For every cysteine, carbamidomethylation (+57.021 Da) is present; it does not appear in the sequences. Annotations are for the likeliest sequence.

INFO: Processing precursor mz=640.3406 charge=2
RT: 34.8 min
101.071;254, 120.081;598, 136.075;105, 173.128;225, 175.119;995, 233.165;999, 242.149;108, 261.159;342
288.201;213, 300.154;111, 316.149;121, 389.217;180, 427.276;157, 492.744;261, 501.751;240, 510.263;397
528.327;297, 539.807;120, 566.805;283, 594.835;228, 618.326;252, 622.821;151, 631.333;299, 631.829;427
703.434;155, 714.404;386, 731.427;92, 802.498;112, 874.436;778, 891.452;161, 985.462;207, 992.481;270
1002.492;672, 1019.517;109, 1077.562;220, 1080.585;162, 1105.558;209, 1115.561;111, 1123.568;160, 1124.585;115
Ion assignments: 101.071 imm Q, 120.081 imm F, 175.119 y1, 233.165 a2, 242.149 internal LQ, 261.159 b2, 288.201 y2, 389.217 b3, 427.276 y3-NH3, 501.751 y7-NH3++, 510.263 y7++, 528.327 y4-NH3, 566.805 y8++, 631.333 precursor-H2O++, 631.829 precursor-NH3++, 714.404 y5-NH3, 731.427 y5, 874.436 y6-NH3, 891.452 y6, 992.481 b7, 1002.492 y7-NH3, 1019.517 y7, 1077.562 a8, 1105.558 b8
Best candidate: FLQCWTRLR
Assignment confidence: almost certain, 99%
Chemical formula: C58H90N18O13S; Precursor mass error: +0.9 ppm; Intensity explained: 77%; Bonds covered: 6 of 8; Residues whose order the peaks leave open: W5-R7

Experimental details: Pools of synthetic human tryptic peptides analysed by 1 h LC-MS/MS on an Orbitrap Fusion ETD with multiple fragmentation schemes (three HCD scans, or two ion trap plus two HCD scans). The sample: run type: standard. Fragmentation = HCD. Origin: chemical peptide synthesis.